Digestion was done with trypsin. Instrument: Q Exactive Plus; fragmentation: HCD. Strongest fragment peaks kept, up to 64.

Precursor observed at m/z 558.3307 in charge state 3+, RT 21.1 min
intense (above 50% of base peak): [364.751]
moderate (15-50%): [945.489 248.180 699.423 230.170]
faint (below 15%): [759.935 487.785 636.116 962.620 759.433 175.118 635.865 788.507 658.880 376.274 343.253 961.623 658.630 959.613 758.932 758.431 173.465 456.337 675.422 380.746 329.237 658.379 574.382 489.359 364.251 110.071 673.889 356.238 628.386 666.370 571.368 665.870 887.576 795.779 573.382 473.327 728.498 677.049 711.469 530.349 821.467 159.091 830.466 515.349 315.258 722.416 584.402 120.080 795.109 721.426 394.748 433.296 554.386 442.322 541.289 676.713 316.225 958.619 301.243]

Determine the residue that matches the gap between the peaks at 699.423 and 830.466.
The gap is 131.043, which matches methionine (M), residue mass 131.040.

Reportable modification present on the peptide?
Yes, this peptide has a TMT 6/10/11-plex tag on the N-terminus and a TMT 6/10/11-plex tag on K9.

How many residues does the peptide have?
Residues: 10.

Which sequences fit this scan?
1. (tmt)-LIQDMDPVK(tmt)R (0.99)

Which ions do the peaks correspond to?
  175.118 y1
  316.225 y3 2+
  728.498 y4
  364.751 y4 2+
  487.785 y6 2+
  665.870 y9 2+
  343.253 b1
  456.337 b2
  699.423 b4
  830.466 b5
  945.489 b6
  515.349 y2-NH3
  711.469 y4-NH3
  356.238 y4-NH3 2+
  315.258 a1
  554.386 int. PVK(tmt)
  230.170 intact tag
  666.370 y9 2+ 13C

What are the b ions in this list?
b1, b2, b4, b5 and b6.